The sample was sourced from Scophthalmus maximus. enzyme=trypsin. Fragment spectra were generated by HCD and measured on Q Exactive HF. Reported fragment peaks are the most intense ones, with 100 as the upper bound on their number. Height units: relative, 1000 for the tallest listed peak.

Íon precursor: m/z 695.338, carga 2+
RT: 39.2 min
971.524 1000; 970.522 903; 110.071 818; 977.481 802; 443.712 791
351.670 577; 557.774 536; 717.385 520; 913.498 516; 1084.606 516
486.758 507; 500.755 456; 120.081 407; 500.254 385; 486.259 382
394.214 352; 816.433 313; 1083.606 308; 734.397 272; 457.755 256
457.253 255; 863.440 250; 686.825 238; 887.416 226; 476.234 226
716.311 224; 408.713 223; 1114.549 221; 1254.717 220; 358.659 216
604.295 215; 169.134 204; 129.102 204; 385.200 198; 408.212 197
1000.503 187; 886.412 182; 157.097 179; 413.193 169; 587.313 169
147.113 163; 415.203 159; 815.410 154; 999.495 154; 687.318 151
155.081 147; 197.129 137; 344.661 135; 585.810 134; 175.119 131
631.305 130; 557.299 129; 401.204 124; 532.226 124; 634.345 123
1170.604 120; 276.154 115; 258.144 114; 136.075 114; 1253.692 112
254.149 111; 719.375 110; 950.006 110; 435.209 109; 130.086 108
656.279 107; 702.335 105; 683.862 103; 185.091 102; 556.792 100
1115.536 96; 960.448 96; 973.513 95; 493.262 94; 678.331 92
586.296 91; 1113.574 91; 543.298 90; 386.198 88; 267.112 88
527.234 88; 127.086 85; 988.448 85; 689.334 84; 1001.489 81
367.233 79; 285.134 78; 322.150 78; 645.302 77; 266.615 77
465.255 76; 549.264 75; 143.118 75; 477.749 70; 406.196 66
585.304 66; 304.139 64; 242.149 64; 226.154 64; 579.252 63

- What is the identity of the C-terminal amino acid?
  Arginine, R.

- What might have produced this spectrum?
  * GAFHNEFGQLNR (confidence 99%)

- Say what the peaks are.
  110.071 is immonium H | 120.081 is immonium F | 175.119 is y1 | 385.200 is a4 | 413.193 is b4 | 527.234 is b5 | 549.264 is y9-NH3++ | 557.774 is y9++ | 631.305 is y10++ | 656.279 is b6 | 686.825 is precursor-NH3++ | 734.397 is y6 | 863.440 is y7 | 960.448 is y8-NH3 | 977.481 is y8 | 1114.549 is y9

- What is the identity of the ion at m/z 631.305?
  The ion y10++ gives the peak at m/z 631.305; it corresponds to the last 10 residues (FHNEFGQLNR), charge 2+.

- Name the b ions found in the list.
  b4, b5 and b6.